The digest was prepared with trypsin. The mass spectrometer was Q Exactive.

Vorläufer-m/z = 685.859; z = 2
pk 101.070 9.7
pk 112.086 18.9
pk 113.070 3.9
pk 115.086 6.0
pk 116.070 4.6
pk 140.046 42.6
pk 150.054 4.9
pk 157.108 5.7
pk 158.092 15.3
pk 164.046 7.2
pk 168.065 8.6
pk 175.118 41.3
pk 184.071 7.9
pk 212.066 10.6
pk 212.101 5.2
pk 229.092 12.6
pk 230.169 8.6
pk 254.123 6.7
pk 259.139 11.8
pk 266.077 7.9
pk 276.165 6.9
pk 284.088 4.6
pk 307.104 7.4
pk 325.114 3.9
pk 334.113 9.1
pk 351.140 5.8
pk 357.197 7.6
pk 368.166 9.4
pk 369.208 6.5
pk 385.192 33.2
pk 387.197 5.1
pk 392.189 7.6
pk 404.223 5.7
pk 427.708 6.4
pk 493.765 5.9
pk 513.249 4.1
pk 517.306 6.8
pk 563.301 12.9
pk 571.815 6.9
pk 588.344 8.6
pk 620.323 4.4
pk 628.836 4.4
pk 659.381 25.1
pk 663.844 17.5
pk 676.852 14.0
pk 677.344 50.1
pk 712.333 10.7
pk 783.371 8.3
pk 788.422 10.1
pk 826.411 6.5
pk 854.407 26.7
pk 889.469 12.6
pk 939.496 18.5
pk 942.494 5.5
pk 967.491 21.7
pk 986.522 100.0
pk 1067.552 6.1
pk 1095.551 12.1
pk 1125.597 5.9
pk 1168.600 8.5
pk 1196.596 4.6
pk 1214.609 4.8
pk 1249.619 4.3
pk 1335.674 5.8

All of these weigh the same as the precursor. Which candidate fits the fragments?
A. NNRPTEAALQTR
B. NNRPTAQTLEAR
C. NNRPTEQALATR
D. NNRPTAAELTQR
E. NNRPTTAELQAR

Option A: NNRPTEAALQTR. Matches (b and y ions) = 22 for A, 10 for B, 14 for C, 15 for D and 10 for E.

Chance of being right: 0.99
Peak assignments: immonium Q 101.070 | immonium R-NH3 112.086 | y(1)-H2O 157.108 | y(1)-NH3 158.092 | y(1) 175.118 | b(2)-NH3 212.066 | b(2) 229.092 | y(2)-NH3 259.139 | y(2) 276.165 | a(3) 357.197 | b(3)-NH3 368.166 | b(3) 385.192 | y(3)-NH3 387.197 | b(7) 2+ 392.189 | y(3) 404.223 | b(8) 2+ 427.708 | y(9) 2+ 493.765 | y(4) 517.306 | y(10)-NH3 2+ 563.301 | y(10) 2+ 571.815 | y(5) 588.344 | y(11)-NH3 2+ 620.323 | y(11) 2+ 628.836 | y(6) 659.381 | precursor-H2O 2+ 676.852 | precursor-NH3 2+ 677.344 | b(6) 712.333 | b(7) 783.371 | y(7) 788.422 | a(8) 826.411 | b(8) 854.407 | y(8) 889.469 | a(9) 939.496 | b(9) 967.491 | y(9) 986.522 | a(10) 1067.552 | b(10) 1095.551 | y(10)-NH3 1125.597 | a(11) 1168.600 | b(11) 1196.596